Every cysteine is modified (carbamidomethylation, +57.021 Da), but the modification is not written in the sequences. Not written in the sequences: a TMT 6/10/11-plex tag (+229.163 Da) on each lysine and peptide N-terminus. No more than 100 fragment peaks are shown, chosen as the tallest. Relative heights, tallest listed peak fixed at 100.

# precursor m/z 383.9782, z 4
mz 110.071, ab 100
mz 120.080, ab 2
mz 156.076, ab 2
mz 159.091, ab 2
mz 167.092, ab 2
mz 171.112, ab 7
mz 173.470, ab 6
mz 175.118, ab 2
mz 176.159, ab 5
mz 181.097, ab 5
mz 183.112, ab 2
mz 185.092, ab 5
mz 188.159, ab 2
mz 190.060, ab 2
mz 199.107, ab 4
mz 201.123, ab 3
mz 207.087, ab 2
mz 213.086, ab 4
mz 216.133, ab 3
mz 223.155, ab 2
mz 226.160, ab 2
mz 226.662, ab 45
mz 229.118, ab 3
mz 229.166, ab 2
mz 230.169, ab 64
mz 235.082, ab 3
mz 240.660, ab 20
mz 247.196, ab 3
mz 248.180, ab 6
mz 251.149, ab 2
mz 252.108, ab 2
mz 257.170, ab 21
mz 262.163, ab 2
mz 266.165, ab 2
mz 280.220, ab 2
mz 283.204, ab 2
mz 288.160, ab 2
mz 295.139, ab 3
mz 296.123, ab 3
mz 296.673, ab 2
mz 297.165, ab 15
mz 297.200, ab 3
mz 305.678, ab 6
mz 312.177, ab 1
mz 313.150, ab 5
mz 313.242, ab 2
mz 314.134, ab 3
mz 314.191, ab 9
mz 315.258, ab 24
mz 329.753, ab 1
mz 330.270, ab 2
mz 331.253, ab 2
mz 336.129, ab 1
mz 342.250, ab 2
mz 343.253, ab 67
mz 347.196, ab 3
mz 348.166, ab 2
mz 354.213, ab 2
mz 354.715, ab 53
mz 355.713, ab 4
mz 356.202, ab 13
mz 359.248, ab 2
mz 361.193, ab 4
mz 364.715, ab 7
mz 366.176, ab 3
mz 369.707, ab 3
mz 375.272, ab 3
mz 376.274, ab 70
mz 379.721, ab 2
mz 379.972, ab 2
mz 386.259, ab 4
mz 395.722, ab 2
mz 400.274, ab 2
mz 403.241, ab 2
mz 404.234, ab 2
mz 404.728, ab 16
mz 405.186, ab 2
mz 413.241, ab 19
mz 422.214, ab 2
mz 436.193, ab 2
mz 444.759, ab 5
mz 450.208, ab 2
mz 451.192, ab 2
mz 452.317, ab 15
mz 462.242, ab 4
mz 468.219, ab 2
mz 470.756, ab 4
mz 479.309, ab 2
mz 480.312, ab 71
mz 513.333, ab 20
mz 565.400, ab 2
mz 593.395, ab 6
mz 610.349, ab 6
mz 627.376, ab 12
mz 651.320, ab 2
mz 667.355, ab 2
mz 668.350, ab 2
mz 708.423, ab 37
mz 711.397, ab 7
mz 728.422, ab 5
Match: LHLDPTNHK
Probability: 99%
Could also be: none
Mods: only the fixed ones
Calculated mass: 1531.8877 Da
Matched intensity: 81%
Organism: Chaetomium thermophilum
Observed mass: 1531.884 Da
Residues the ladder does not order: none
Fragment ions: 110.071: imm. H, 171.112: int. PT-CO, 181.097: int. PT-H2O, 185.092: int. DP-CO, 199.107: int. PT, 201.123: int. LD-CO, 213.086: int. DP, 223.155: int. HL-CO, 229.118: int. LD, 230.169: tag ion, 240.660: b2++, 251.149: int. HL, 252.108: int. NH, 257.170: y2++, 295.139: int. PTN-H2O, 296.123: int. DPT-H2O, 297.200: b3++, 305.678: y3-NH3++, 313.150: int. PTN, 314.134: int. DPT, 314.191: y3++, 315.258: a1, 343.253: b1, 354.715: b4++, 355.713: y4-H2O++, 356.202: y4-NH3++, 359.248: y1-NH3, 364.715: y4++, 366.176: int. HLD, 376.274: y1, 379.721: precursor-NH3++++, 379.972: precursor-NH3++++ M+1, 403.241: b5++, 404.234: y5-H2O++, 404.728: y5-NH3++, 413.241: y5++, 444.759: b6-H2O++, 450.208: int. PTNH, 452.317: a2, 462.242: y6-NH3++, 470.756: y6++, 480.312: b2, 513.333: y2, 565.400: a3, 593.395: b3, 610.349: y3-NH3, 627.376: y3, 708.423: b4, 711.397: y4-NH3, 728.422: y4

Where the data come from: Derived from Thermochaetoides thermophila. Recorded for this sample: strain: CGMCC 3.17990; material: mycelium; medium: CCM medium; time: 3 days growth; temperature: 30, 50 and 55 °C mixed in one TMT set; fraction: 10. Digestion enzyme: trypsin. Fragmentation was carried out by HCD, with Q Exactive Plus as the instrument.